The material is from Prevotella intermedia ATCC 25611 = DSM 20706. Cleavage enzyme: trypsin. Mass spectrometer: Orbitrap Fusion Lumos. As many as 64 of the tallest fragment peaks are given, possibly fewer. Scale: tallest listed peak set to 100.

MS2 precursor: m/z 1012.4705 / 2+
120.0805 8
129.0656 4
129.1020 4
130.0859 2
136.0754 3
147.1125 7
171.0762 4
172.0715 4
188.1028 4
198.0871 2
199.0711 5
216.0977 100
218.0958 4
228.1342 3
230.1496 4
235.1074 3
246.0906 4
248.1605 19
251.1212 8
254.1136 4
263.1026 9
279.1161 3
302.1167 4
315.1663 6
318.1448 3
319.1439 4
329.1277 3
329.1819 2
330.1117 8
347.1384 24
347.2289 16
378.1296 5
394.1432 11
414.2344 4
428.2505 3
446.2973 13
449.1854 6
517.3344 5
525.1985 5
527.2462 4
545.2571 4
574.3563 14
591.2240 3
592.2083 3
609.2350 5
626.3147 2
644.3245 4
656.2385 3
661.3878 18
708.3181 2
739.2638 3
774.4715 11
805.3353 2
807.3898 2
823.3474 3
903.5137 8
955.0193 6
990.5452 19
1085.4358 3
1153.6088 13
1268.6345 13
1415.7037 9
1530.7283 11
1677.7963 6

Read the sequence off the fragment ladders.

Precursor (2+) at m/z 1012.4705: neutral mass 2022.926 Da.

The y series is read from the C-terminus and starts from water plus a proton (19.018):
y1 147.1125: +128.0947 = K
y2 248.1605: +101.0480 = T
y3 347.2289: +99.0684 = V
y4 446.2973: +99.0684 = V
y5 517.3344: +71.0371 = A
y6 574.3563: +57.0219 = G
y7 661.3878: +87.0315 = S
y8 774.4715: +113.0837 = L/I
y9 903.5137: +129.0422 = E
y10 990.5452: +87.0315 = S
y11 1153.6088: +163.0636 = Y
y12 1268.6345: +115.0257 = D
y13 1415.7037: +147.0692 = F
y14 1530.7283: +115.0246 = D
y15 1677.7963: +147.0680 = F
What remains between the final y ion and the whole peptide (MH+)? 346.14 = a gap (residues unknown)

Starting from a proton (1.007), the b series reads from the N-terminus:
b2 216.0977: +215.0904 = a gap that may be N + T, or Q + S (this step gives no order)
b3 347.1384: +131.0407 = M
b5 609.2350: +262.0966 = a gap that may be D + F, or M + M (this step gives no order)

What the steps support is [gap 215.0904]MFDFDYSELSGAVVTK; they leave the rest open. Read L as L or I.

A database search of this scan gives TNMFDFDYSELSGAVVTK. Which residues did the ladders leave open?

215.0904 = TN (calculated 215.091)
Total: 2022.924 Da calculated, 2022.926 Da from the precursor.

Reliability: 99%
Peak annotations: immonium F = 120.08 | int. GA = 129.07 | y1-18 = 129.10 | y1-17 = 130.09 | immonium Y = 136.08 | y1 = 147.11 | a2 = 188.10 | b2-18 = 198.09 | b2-17 = 199.07 | b2 = 216.10 | int. NM-28 = 218.10 | int. GAV = 228.13 | y2-18 = 230.15 | int. FD-28 = 235.11 | int. NM = 246.09 | y2 = 248.16 | int. MF-28 = 251.12 | int. FD = 263.10 | int. MF = 279.12 | int. SGAV = 315.17 | a3 = 319.14 | b3-18 = 329.13 | int. LSGA = 329.18 | b3-17 = 330.11 | b3 = 347.14 | y3 = 347.23 | int. DFD = 378.13 | int. MFD = 394.14 | y4 = 446.30 | y5 = 517.33 | int. FDFD = 525.20 | y6 = 574.36 | b5-18 = 591.22 | b5-17 = 592.21 | b5 = 609.24 | y12-17^2 = 626.31 | y7 = 661.39 | y8 = 774.47 | y9 = 903.51 | y10 = 990.55 | y11 = 1153.61 | y12 = 1268.63 | y13 = 1415.70 | y14 = 1530.73 | y15 = 1677.80